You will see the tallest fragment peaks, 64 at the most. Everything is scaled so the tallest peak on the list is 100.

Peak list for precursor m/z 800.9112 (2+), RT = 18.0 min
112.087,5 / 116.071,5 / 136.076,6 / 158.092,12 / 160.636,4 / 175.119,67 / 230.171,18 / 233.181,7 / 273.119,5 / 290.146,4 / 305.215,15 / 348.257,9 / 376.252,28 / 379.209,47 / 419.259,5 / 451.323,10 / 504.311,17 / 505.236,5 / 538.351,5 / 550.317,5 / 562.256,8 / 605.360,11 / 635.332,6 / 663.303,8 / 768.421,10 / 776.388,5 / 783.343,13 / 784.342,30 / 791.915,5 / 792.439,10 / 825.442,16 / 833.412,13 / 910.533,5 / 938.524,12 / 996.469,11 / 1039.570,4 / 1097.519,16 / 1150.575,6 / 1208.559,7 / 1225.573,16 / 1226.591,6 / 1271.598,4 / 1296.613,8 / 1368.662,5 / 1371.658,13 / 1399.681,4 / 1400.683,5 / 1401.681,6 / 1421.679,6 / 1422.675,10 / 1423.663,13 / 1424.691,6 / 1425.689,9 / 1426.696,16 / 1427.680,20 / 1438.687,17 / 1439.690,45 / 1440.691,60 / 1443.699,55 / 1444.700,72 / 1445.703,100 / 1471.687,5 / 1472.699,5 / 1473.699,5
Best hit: [TMTpro]-AQTYGLTGSQDR
Confidence: 0.90
Other candidates: none
Formula: C61[13C]7H110N18[15N]2O24
Monoisotopic mass: 1599.8177 Da
Precursor mass error: -6.2 ppm
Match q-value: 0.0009
Source protein: Ubiquitin-like modifier-activating enzyme 1 (UBA1, P22314)
Location: 773-784
Species: Homo sapiens
Measured neutral mass: 1599.808 Da
Specificity: one end was not made by the enzyme
Fragment annotation: 112.09 imm(R-17), 136.08 imm(Y), 158.09 y1-17, 175.12 y1, 273.12 y2-17, 290.15 y2, 305.22 whole tag, 348.26 a1, 376.25 b1, 504.31 b2, 505.24 y4, 562.26 y5, 605.36 b3, 663.30 y6, 768.42 b4, 776.39 y7, 791.92 prec-18^2, 825.44 b5, 833.41 y8, 910.53 a6, 938.52 b6, 996.47 y9, 1039.57 b7, 1097.52 y10, 1208.56 y11-17, 1225.57 y11, 1426.70 b11

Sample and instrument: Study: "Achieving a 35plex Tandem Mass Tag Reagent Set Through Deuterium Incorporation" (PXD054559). The sample analysed here came from Homo sapiens. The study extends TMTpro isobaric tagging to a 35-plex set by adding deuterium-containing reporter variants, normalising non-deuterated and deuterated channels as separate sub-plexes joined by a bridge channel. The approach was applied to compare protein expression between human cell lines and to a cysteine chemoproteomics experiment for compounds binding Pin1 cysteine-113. Sample details: material: cells. Protease used: trypsin. The method of fragmentation was HCD.